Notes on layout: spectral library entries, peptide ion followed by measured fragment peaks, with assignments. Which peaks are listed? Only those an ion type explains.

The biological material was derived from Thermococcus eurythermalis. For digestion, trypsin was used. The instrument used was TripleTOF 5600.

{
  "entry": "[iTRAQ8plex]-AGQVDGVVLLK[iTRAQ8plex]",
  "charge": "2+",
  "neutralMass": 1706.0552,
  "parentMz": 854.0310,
  "mz_values": [305.213, 376.246, 433.270, 451.321, 561.321, 564.402, 632.406, 660.389, 677.495, 757.417, 775.436, 776.568, 832.451, 903.518, 931.516, 932.643, 1030.598, 1030.646, 1143.695, 1256.767, 1331.833],
  "intensity_values": [56, 100, 61, 33, 68, 32, 26, 25, 36, 24, 79, 29, 29, 43, 48, 37, 82, 29, 36, 36, 36],
  "assignment": ["tag ion", "b1", "b2", "y1", "b3", "y2", "a4", "b4", "y3", "b5-18", "b5", "y4", "b6", "a7", "b7", "y6", "b8", "y7-17", "b9", "b10", "y10"]
}
How sure: 0.99

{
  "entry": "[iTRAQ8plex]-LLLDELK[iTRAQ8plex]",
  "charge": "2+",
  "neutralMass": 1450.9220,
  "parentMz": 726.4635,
  "mz_values": [358.162, 390.301, 418.296, 451.320, 503.379, 531.383, 564.406, 616.473, 644.469, 693.444, 759.497, 808.468, 888.542, 921.537, 1001.597, 1034.644],
  "intensity_values": [6, 12, 100, 26, 8, 38, 7, 6, 12, 15, 43, 14, 10, 12, 15, 23],
  "assignment": ["int. LDE", "a1", "b1", "y1", "a2", "b2", "y2", "a3", "b3", "y3", "b4", "y4", "b5", "y5", "b6", "y6"]
}
How sure: 0.99

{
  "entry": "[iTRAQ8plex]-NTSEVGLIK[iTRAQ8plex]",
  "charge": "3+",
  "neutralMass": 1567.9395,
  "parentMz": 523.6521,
  "mz_values": [102.055, 129.103, 157.098, 305.211, 391.258, 419.256, 451.317, 492.293, 502.300, 520.306, 564.407, 589.318, 607.330, 677.488, 708.394, 718.375, 719.332, 734.513, 736.370, 807.448, 835.442, 875.433, 892.466, 1005.555],
  "intensity_values": [4, 5, 4, 12, 7, 43, 100, 4, 11, 22, 30, 20, 18, 6, 14, 9, 4, 15, 82, 5, 12, 4, 71, 11],
  "assignment": ["Imm-E", "int. VG-28", "int. VG", "tag ion", "a1", "b1", "y1", "a2", "b2-18", "b2", "y2", "b3-18", "b3", "y3", "a4", "b4-18", "b4-17", "y4", "b4", "a5", "b5", "b6-17", "b6", "b7"]
}
How sure: 0.99

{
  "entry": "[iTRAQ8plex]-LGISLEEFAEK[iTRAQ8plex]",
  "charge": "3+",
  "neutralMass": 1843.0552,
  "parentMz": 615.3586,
  "mz_values": [305.206, 330.164, 390.300, 418.295, 451.307, 475.313, 560.400, 562.346, 580.371, 588.415, 651.388, 657.414, 675.439, 770.483, 788.503, 798.453, 917.567, 1046.598, 1056.543],
  "intensity_values": [50, 19, 36, 78, 72, 53, 39, 32, 39, 50, 28, 69, 100, 31, 43, 29, 31, 97, 14],
  "assignment": ["tag ion", "int. SLE", "a1", "b1", "y1", "b2", "a3", "y2-18", "y2", "b3", "y3", "b4-18", "b4", "b5-18", "b5", "y4", "b6", "b7", "y6"]
}
How sure: 0.99

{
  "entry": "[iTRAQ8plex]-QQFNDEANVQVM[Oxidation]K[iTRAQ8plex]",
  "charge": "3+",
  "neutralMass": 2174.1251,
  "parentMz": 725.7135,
  "mz_values": [228.136, 245.076, 305.210, 359.124, 405.280, 433.267, 434.284, 451.321, 533.343, 534.355, 544.292, 561.318, 598.355, 633.422, 680.384, 697.409, 708.405, 761.484, 808.474, 822.439, 825.474, 920.430, 937.467, 1038.500, 1049.463, 1066.487, 1120.541, 1137.547, 1251.606, 1350.636],
  "intensity_values": [13, 14, 29, 10, 12, 100, 14, 38, 11, 53, 12, 59, 11, 26, 21, 27, 33, 34, 18, 19, 10, 17, 41, 11, 11, 24, 11, 20, 32, 16],
  "assignment": ["int. VQ", "int. DE", "tag ion", "int. NDE", "a1", "b1", "y1-17", "y1", "a2", "y2-64", "b2-17", "b2", "y2", "y3-64", "a3", "y3", "b3", "y4-64", "y4-17", "b4", "y4", "b5-17", "b5", "a6", "b6-17", "b6", "b7-17", "b7", "b8", "b9"]
}
How sure: 0.99